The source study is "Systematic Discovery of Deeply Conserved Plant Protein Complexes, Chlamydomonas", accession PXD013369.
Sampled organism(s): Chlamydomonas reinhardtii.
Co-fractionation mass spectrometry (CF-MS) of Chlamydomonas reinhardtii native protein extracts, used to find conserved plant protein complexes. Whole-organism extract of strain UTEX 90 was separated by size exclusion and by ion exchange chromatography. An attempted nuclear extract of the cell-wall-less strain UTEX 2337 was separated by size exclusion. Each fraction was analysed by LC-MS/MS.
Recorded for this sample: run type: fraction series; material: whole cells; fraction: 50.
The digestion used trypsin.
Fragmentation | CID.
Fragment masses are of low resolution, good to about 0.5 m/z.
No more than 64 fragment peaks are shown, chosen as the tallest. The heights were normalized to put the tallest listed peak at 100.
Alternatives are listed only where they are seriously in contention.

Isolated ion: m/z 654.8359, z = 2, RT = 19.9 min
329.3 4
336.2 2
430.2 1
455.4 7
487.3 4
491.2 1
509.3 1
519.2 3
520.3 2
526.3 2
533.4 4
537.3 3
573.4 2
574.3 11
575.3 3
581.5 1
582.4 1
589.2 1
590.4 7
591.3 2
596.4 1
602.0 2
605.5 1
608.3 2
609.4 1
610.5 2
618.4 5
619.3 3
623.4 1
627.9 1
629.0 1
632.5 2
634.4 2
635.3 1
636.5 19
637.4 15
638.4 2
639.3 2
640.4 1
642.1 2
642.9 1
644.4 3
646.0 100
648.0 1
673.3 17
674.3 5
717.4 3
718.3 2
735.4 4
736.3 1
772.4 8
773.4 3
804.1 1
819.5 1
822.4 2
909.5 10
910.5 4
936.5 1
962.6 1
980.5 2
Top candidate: ENGVHVVSGTPGR, probability 99%
Modified residues: none
Chemical formula: C54H89N19O19
Monoisotopic mass: 1307.6582 Da
Explained intensity: 70%
Bonds covered: 8 of 12
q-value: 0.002
Neutral mass: 1307.657 Da
Specificity: one end was not made by the enzyme
Order not shown by the fragments: G3-V4, G9-T10, P11-R13
What each peak is:
646.0 precursor-H2O²⁺
673.3 y7
574.3 y6
909.5 y9
772.4 y8
455.4 y9²⁺
590.4 y12²⁺
618.4 b6-H2O
674.3 y7 M+1
910.5 y9 M+1
533.4 y11²⁺
735.4 b7
329.3 y3
487.3 y5
519.2 b5-H2O
537.3 b5
717.4 b7-H2O
575.3 y6 M+1
773.4 y8 M+1
980.5 b10
718.3 b7-H2O M+1
736.3 b7 M+1